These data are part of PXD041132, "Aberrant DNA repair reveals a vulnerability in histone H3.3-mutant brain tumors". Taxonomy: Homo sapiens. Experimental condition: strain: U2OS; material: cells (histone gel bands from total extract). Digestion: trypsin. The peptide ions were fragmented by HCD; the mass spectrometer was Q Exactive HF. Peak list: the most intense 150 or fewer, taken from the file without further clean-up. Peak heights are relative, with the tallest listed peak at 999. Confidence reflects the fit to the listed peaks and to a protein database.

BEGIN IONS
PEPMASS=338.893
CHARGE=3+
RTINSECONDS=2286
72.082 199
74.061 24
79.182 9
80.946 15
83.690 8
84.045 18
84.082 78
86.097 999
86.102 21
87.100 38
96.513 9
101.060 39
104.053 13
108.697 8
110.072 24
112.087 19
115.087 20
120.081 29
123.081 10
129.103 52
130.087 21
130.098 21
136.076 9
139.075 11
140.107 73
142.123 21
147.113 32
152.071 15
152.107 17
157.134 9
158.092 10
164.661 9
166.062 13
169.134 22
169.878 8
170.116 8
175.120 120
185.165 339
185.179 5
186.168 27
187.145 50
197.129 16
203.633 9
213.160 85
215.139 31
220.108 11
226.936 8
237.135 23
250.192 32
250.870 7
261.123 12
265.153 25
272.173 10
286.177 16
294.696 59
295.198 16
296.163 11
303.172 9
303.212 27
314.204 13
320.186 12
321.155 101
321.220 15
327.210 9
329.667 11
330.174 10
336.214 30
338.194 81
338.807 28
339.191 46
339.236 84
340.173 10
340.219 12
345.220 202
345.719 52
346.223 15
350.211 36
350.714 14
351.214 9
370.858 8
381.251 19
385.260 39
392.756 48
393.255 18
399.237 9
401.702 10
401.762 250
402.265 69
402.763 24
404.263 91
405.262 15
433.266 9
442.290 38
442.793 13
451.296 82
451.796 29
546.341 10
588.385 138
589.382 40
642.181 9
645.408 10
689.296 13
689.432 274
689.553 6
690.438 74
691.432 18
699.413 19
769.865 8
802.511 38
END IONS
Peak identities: y1 = 175.120 | y2 = 303.212 | y3 = 404.263 | y4 = 588.385 | y4^2+ = 294.696 | y5 = 689.432 | y5^2+ = 345.220 | y6 = 802.511 | y6^2+ = 401.762 | y7^2+ = 451.296 | b2 = 213.160 | y1-NH3 = 158.092 | y5-H2O^2+ = 336.214 | y6-H2O^2+ = 392.756 | y7-H2O^2+ = 442.290 | a2 = 185.165 | LT-CO internal = 187.145 | LT-H2O internal = 197.129 | LT internal = 215.139 | TK(prop) internal = 286.177 | immonium V = 72.082 | immonium T = 74.061 | immonium K-NH3 = 84.082 | immonium L/I = 86.097 | immonium R-NH3 = 112.087 | immonium L/I isotope = 87.100 | a2 isotope = 186.168 | y4^2+ isotope = 295.198 | y5^2+ isotope = 345.719 | y5^2+ 2nd isotope = 346.223 | y6-H2O^2+ isotope = 393.255 | y6^2+ isotope = 402.265 | y6^2+ 2nd isotope = 402.763 | y7-H2O^2+ isotope = 442.793 | y7^2+ isotope = 451.796 | y5 isotope = 690.438
Hits:
1) IVLTK(prop)TKR (confidence 90%)
Modifications: propionylation on K5
Explained intensity: 71%
Cleavages seen: 7 of 7
Protein: NudC domain-containing protein 2 (NUDCD2, Q8WVJ2)
Observed mass: 1013.657 Da
Residues whose order the peaks leave open: none